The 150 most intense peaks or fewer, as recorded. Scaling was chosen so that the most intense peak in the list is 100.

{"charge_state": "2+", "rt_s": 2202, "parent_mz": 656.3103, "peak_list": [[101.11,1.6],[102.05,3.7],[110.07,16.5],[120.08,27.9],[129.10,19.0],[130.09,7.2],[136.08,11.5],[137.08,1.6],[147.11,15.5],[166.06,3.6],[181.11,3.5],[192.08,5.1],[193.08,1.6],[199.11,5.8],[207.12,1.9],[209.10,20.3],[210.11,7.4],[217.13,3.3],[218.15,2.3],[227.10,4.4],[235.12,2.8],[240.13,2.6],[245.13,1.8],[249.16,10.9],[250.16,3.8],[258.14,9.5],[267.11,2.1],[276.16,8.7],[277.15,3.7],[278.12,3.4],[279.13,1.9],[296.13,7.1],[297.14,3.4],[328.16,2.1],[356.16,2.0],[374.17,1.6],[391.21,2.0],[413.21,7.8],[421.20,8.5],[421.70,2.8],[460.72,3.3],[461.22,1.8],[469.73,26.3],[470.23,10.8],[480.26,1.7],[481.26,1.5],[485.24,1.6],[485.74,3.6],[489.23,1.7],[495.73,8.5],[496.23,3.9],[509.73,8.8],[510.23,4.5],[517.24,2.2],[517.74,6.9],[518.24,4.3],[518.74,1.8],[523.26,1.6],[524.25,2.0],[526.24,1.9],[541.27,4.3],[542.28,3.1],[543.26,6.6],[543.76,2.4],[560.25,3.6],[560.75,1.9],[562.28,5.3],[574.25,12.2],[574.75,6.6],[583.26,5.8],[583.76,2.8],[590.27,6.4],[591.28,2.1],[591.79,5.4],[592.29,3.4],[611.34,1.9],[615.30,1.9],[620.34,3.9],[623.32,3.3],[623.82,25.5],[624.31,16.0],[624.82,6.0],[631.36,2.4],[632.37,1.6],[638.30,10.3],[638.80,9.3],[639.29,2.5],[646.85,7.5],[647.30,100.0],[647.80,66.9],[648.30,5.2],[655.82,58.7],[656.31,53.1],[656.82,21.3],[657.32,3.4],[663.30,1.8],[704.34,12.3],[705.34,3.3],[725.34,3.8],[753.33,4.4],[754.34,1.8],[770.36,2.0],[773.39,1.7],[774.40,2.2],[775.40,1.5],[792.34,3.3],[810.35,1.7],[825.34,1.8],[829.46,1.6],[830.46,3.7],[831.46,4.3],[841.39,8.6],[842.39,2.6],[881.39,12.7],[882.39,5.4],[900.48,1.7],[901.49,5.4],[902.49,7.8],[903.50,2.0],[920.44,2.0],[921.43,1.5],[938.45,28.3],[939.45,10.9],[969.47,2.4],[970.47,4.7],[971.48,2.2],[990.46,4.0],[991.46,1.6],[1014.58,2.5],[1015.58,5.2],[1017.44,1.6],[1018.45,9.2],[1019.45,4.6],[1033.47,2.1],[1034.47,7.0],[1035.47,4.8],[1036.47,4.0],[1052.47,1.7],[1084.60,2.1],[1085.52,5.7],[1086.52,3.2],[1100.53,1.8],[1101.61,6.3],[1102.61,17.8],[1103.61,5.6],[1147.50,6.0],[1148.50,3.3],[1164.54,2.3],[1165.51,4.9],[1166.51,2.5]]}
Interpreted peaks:
- y1 +K, 147.11
- y2 +E, 276.16
- y3 +H, 413.21
- y4 +Q, 541.27
- y5 +Y, 704.34
- y6 +H, 841.39
- y6 2+, 421.20
- y7 +P, 938.45
- y7 2+, 469.73
- y8 +F, 1085.52
- y8 2+, 543.26
- y9 2+ +P, 591.79
- b2 +EP, 227.10
- b3 +F, 374.17
- b9, 1165.51
- b9 2+, 583.26
- y1-H2O, 129.10
- y1-NH3, 130.09
- y2-H2O, 258.14
- y4-H2O, 523.26
- y4-NH3, 524.25
- y7-H2O, 920.44
- y7-NH3, 921.43
- y7-H2O 2+, 460.72
- b3-H2O, 356.16
- b5-H2O, 590.27
- b6-H2O, 753.33
- b7-H2O, 881.39
- b8-H2O, 1018.45
- b8-H2O 2+, 509.73
- b9-H2O, 1147.50
- b9-H2O 2+, 574.25
- a1, 102.05
- a2, 199.11
- precursor-H2O 2+, 647.30
- precursor 2+, 656.31
- PH-CO internal, 207.12
- PF-CO internal, 217.13
- PH internal, 235.12
- PF internal, 245.13
- HE internal, 267.11
- PHYQ internal, 526.24
- PHYQH internal, 663.30
- PFPHYQ internal, 770.36
- PHYQHE internal, 792.34
- imm K, 101.11
- imm H, 110.07
- imm F, 120.08
- imm Y, 136.08
- imm Y 13C, 137.08
- y6 2+ 13C, 421.70
- y7-H2O 2+ 13C, 461.22
- y7 2+ 13C, 470.23
- b8-H2O 2+ 13C, 510.23
- y4 13C, 542.28
- y8 2+ 13C, 543.76
- b9-H2O 2+ 13C, 574.75
- b9 2+ 13C, 583.76
- b5-H2O 13C, 591.28
- y9 2+ 13C, 592.29
- precursor-H2O 2+ 13C, 647.80
- precursor-H2O 2+ 13C2, 648.30
- y5 13C, 705.34
- b6-H2O 13C, 754.34
- y6 13C, 842.39
- b7-H2O 13C, 882.39
- y7 13C, 939.45
- b8-H2O 13C, 1019.45
- y8 13C, 1086.52
- b9-H2O 13C, 1148.50
- b9 13C, 1166.51
Match: EPFPHYQHEK
Probability correct: 0.99
Other contenders: none found
PTMs: none; Formula: C61H82N16O17; Monoisotopic mass: 1310.6044 Da; Precursor error: +1.3 ppm; Explained intensity: 61%; Stretches of unproven order: none

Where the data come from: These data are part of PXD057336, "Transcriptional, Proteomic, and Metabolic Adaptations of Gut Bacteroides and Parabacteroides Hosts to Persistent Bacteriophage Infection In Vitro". Digestion of the proteins employed trypsin. Tandem mass spectra were obtained on Orbitrap Exploris 480 by means of HCD fragmentation.